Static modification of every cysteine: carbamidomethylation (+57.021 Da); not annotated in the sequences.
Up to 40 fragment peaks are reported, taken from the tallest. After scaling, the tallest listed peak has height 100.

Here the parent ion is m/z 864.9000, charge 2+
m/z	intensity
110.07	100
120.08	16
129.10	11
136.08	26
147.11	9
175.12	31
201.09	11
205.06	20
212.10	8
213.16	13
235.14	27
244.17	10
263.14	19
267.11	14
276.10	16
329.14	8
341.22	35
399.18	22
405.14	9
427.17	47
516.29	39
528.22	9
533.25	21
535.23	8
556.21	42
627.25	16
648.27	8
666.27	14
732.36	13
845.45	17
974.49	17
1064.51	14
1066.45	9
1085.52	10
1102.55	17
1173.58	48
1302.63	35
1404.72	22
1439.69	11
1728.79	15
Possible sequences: {"[Formyl]-NFHEAQELTDQNVR": "85%"}
Mods: formylation on the N-terminus | Molecular formula: C72H109N23O27 | Theoretical neutral mass: 1727.7863 Da | Precursor mass error: -0.5 ppm | Residues whose order the peaks leave open: N1-F2, T9-D10, Q11-V13
Peak annotations:
175.12	y1
516.29	y4
732.36	y6
845.45	y7
974.49	y8
1102.55	y9
1173.58	y10
1302.63	y11
1439.69	y12
427.17	b3
556.21	b4
627.25	b5
1085.52	y9-NH3
399.18	a3
528.22	a4
1728.79	precursor
201.09	int. EA
267.11	int. HE
329.14	int. EAQ
110.07	H immonium
120.08	F immonium

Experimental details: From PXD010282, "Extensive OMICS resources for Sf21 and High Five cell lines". Organisms in this study: Spodoptera frugiperda and Trichoplusia ni. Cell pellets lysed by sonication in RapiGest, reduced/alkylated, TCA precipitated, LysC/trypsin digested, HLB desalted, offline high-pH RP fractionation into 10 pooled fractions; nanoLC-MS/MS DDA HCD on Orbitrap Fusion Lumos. Sample details: strain: Sf21; material: cells; extract: tryptic peptides, high pH reversed-phase prefractionated; method: MaxQuant Andromeda peak list, HCD FTMS. Proteolysis was carried out with trypsin. The peak lists were processed by MaxQuant, which moves fragments of known charge to their 1+ m/z.